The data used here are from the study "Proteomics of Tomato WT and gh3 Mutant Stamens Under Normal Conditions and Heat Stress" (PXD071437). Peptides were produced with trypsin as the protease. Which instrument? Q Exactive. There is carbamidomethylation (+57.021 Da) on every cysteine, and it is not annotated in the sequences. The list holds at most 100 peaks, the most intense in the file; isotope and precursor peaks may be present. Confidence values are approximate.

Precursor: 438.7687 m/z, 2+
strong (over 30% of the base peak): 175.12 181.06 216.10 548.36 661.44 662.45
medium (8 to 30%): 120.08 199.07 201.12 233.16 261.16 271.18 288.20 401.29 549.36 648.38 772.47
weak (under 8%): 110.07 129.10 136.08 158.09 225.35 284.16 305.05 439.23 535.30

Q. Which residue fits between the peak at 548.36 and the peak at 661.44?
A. The spacing of 113.08 matches leucine or isoleucine (L/I), whose residue mass is 113.08.

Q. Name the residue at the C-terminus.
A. Residue: arginine (R).

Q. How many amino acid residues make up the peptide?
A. Residues: 7.

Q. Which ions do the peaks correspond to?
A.
175.12 → y1
288.20 → y2
401.29 → y3
548.36 → y4
661.44 → y5
216.10 → b2
158.09 → y1-NH3
271.18 → y2-NH3
772.47 → y6-NH3
199.07 → b2-NH3
233.16 → int(IF-CO)
261.16 → int(IF)
120.08 → F immonium
549.36 → y4 isotope
662.45 → y5 isotope

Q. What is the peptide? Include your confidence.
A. SQIFILR (very high)

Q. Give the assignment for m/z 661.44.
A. Peak at m/z 661.44, assigned y5: the last 5 residues (IFILR), charge 1+.

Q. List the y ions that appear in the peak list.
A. y1, y2, y3, y4 and y5.